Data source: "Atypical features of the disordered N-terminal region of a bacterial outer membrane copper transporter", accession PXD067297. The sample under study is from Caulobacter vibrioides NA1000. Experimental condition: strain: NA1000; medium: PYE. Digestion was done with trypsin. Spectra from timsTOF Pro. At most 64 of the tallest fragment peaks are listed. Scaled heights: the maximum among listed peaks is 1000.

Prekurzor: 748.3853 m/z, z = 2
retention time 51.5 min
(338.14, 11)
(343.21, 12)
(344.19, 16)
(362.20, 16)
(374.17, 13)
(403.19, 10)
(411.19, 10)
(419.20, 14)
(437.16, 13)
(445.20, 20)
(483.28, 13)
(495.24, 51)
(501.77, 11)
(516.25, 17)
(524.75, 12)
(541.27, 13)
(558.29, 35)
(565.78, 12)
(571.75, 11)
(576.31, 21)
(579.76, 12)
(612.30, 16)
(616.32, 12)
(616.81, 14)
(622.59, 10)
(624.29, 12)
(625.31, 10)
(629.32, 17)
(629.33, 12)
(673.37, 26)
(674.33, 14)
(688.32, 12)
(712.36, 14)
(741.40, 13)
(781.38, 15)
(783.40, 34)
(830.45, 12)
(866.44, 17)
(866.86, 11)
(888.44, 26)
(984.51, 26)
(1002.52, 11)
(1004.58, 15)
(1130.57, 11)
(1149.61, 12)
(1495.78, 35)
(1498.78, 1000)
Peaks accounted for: {"495.24": "y4", "558.29": "b6", "629.33": "b7", "888.44": "b10", "541.27": "b6-NH3", "612.30": "b7-NH3", "712.36": "b8-H2O", "783.40": "b9-H2O", "984.51": "b11-NH3", "1130.57": "b12-H2O"}
Best hit: ALTSNAATASIFTLD
Conf.: 0.90
Mods: none
Elemental formula: C65H106N16O24
Calculated mass: 1494.7566 Da
Matched intensity: 14%
Bond coverage: 4 of 14
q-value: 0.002
Protein match: Tetratricopeptide repeat family protein (CCNA_01396, A0A0H3C996)
Species: Caulobacter vibrioides
Neutral mass: 1494.756 Da
Order taken from the database: A1-A6, T8-S10, F12-D15